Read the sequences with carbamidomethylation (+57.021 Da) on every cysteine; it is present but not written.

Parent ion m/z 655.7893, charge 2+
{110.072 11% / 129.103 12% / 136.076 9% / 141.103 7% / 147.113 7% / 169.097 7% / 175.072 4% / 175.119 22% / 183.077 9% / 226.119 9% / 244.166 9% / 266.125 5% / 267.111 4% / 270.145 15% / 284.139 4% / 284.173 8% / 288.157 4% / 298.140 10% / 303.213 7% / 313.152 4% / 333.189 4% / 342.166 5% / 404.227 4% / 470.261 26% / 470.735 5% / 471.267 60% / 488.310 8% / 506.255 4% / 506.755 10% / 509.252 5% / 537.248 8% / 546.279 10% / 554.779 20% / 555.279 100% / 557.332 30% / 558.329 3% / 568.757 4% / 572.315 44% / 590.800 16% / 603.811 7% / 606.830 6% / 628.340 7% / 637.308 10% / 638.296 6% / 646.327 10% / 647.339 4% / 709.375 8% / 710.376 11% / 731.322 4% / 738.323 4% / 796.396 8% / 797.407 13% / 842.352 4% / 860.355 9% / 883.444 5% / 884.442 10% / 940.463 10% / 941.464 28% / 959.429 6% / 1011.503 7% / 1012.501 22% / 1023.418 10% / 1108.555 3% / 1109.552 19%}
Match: SSLYEQM(ox)GDHK [0.90]
Modified residues: oxidation on M7; Chemical formula: C54H83N15O21S; Theoretical neutral mass: 1309.5609 Da; Intensity explained: 14%; From protein: General transcription factor 3C polypeptide 3 (GTF3C3, Q9Y5Q9); Residues: 258-268; Taxon: Homo sapiens; Precursor neutral mass: 1309.564 Da; Order not fixed by the main ion series: Q6-D9
Identified fragments: {"110.072": "immonium H", "129.103": "y1-H2O", "136.076": "immonium Y", "147.113": "y1", "175.072": "b2", "270.145": "b3-H2O", "284.173": "y2", "288.157": "b3", "568.757": "y9++", "731.322": "y6", "842.352": "y7-H2O", "860.355": "y7", "959.429": "y8-CH4SO", "1023.418": "y8"}

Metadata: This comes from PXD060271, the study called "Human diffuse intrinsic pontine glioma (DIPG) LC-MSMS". Taxon: Homo sapiens. Proteins were cut into peptides with trypsin. Tandem mass spectra were obtained on Q Exactive HF by means of HCD fragmentation.